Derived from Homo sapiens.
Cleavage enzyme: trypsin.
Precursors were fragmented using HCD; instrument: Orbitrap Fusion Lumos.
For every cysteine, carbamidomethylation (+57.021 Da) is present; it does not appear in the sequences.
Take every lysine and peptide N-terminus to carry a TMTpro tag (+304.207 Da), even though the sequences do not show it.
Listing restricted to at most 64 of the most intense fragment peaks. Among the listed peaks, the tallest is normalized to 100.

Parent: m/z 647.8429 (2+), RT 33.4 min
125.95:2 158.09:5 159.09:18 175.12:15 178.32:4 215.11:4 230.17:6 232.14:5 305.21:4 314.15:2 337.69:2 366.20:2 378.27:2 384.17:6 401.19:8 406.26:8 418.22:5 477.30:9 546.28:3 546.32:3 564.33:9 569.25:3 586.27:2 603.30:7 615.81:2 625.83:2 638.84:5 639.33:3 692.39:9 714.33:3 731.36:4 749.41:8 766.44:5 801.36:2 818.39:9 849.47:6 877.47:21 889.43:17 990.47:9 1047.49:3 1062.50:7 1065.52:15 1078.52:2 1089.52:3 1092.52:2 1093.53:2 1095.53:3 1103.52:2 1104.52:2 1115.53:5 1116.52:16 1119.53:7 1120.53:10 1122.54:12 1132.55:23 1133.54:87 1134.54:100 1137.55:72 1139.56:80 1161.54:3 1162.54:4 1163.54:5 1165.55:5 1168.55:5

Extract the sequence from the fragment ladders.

Neutral mass 1293.671 Da (precursor m/z 647.8429, 2+).

y series, read from the C-terminus, beginning at water plus a proton (19.018):
y1 175.12: +156.10 = R
y2 232.14: +57.02 = G
y3 418.22: +186.08 = W
y4 546.28: +128.06 = Q
y5 603.30: +57.02 = G
y6 731.36: +128.06 = Q
y7 818.39: +87.03 = S
y8 889.43: +71.04 = A
From the last y ion to the whole peptide (MH+): 405.25 = T with the terminal +304.21

The b ions, taken from the N-terminus, build up from a proton (1.007):
b1 406.26: +405.25 = T with the terminal +304.21
b2 477.30: +71.04 = A
b3 564.33: +87.03 = S
b4 692.39: +128.06 = Q
b5 749.41: +57.02 = G
b6 877.47: +128.06 = Q
(MH+ - H2O) less the final b ion: 399.20 = a gap of unknown composition

matched_peptide = TASQGQWGR; calculated_mass = 1293.675 Da.

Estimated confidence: 99%
Peaks accounted for:
- y1-NH3+, 158.09
- immonium W, 159.09
- y1+, 175.12
- y2-NH3+, 215.11
- y2+, 232.14
- tag ion, 305.21
- int(QGQ), 314.15
- a1+, 378.27
- y3-NH3+, 401.19
- b1+, 406.26
- y3+, 418.22
- b2+, 477.30
- y4+, 546.28
- b3-H2O+, 546.32
- b3+, 564.33
- y5-NH3+, 586.27
- y5+, 603.30
- precursor-H2O++, 638.84
- precursor-NH3++, 639.33
- b4+, 692.39
- y6-NH3+, 714.33
- y6+, 731.36
- b5+, 749.41
- y7-NH3+, 801.36
- y7+, 818.39
- a6+, 849.47
- b6+, 877.47
- y8+, 889.43